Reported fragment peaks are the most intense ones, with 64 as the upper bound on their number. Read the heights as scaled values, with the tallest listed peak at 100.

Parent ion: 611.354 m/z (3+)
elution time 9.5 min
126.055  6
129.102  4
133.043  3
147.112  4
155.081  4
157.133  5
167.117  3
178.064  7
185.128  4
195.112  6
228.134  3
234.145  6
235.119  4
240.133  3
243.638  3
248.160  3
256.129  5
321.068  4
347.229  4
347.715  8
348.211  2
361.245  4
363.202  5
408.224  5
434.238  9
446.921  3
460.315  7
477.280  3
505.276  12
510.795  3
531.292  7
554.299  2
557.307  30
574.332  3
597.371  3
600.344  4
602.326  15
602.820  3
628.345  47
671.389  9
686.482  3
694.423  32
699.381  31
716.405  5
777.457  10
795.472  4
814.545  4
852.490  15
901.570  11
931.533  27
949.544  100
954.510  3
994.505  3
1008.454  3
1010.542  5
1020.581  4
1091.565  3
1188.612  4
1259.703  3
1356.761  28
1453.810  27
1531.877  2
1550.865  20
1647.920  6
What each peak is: y1 +K (147.112) | y2 +S (234.145) | y3 +L (347.229) | y4 +L (460.315) | y5 +H (597.371) | y6 +P (694.423) | y6^2 (347.715) | y7 +T (795.472) | y8 +G (852.490) | y9 +P (949.544) | y10 +A (1020.581) | y10^2 (510.795) | y13 +PAA (1259.703) | y14 +P (1356.761) | y15 +P (1453.810) | y16 +P (1550.865) | y17 +P (1647.920) | b2 +LA (185.128) | y1-H2O (129.102) | y7-H2O (777.457) | y9-H2O (931.533) | b2-H2O (167.117) | a2 (157.133) | int. PG (155.081) | int. PP (195.112) | int. PH (235.119) | int. PAA (240.133) | int. PGT (256.129) | int. APPP (363.202) | int. PPAAA (408.224) | int. PPPAA (434.238) | int. PPPAAA (505.276) | int. PPPPAA (531.292) | int. PPPPPA (557.307)
Candidate peptides: {"LAPPPPPAAAPGTPHLLSK": "near certain, 99%"}
Mods: none; Theoretical neutral mass: 1831.0356 Da; Cleavages seen: 15 of 18; Residues whose order the peaks leave open: L1-A2, P7-A9

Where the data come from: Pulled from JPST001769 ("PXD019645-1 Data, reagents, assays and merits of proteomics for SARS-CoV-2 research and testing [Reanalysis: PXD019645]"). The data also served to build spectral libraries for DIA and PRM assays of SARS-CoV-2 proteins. Digest: trypsin. Spectra were acquired on Orbitrap Fusion Lumos.